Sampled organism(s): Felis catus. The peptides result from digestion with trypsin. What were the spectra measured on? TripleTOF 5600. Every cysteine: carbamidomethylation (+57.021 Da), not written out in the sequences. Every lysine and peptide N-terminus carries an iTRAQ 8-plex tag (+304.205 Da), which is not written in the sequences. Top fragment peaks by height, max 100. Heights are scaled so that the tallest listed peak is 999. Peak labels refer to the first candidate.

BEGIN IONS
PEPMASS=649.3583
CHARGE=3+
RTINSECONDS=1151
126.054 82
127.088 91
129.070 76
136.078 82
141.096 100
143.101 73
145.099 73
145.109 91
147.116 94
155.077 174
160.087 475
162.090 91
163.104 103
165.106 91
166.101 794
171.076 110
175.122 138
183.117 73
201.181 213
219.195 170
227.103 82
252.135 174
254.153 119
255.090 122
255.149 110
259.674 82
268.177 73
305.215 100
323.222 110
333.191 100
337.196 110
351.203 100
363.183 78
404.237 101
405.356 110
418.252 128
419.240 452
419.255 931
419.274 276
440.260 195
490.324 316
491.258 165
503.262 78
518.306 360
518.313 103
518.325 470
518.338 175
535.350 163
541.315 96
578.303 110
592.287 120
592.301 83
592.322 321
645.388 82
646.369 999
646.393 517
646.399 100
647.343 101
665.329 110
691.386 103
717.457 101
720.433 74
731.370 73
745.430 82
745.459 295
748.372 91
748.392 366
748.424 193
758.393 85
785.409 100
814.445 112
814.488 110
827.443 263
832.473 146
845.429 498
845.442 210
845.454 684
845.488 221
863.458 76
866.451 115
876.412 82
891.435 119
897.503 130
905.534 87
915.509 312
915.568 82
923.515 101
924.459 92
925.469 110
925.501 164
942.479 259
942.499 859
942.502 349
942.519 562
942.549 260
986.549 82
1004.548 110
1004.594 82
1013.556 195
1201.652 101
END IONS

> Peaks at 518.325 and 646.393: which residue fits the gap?
Subtraction gives 128.068, which matches the residue mass of glutamine (Q) (128.059).

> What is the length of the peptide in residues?
17 amino acid residues.

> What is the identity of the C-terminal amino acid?
Arginine [R].

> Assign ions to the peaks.
y1 175.12, y3 333.19, y5 491.26, y6 592.30, y7 691.39, y8 748.39, y9 845.44, y10 942.50, y11 1013.56, b1 419.26, b2 518.33, b3 646.39, b4 745.46, b5 832.47, b7 1004.55, y8-17 731.37, y9-18 827.44, y10-17 925.47, b5-18 814.49, b6-18 915.51, b7-18 986.55, a2 490.32, a4 717.46, PPG internal 252.14, PPGV internal 351.20, intact tag 305.22

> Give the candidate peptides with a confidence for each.
NVQVSTAPPGVTSASAR
Match confidence: secure

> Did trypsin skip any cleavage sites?
There are none.

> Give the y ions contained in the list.
y1, y3, y5, y6, y7, y8, y9, y10 and y11.